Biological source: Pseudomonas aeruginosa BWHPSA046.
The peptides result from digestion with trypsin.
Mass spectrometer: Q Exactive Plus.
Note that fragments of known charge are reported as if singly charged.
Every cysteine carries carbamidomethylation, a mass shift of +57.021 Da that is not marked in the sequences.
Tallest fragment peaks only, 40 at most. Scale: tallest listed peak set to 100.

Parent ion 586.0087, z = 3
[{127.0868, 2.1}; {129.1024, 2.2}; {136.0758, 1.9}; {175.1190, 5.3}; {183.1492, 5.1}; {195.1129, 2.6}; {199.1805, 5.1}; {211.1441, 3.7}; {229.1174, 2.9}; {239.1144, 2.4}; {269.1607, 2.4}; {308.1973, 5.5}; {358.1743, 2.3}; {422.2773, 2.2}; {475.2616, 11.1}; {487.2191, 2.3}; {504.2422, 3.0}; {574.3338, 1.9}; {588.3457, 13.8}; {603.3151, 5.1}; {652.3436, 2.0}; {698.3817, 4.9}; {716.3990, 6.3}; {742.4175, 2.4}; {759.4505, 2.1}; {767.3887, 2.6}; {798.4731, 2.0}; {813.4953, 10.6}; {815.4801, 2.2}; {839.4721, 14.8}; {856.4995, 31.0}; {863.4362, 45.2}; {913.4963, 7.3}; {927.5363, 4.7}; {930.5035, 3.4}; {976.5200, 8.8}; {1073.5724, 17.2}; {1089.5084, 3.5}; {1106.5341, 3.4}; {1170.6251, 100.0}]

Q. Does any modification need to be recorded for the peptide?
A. Yes - carbamylation on K10.

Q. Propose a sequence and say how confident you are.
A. QFVEVIIAPK(+43.01)ISAAAR
Estimated probability: 90%

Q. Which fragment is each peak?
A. 856.4995 -> y8+, 839.4721 -> y8-NH3+, 588.3457 -> y6+, 475.2616 -> y5+, 716.3990 -> b6+, 175.1190 -> y1+, 603.3151 -> b5+, 698.3817 -> b6-H2O+, 927.5363 -> y9+, 504.2422 -> b4+, 742.4175 -> y7-NH3+, 358.1743 -> b3-NH3+, 487.2191 -> b4-NH3+, 759.4505 -> y7+

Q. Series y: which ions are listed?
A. y1, y5, y6, y7, y8 and y9.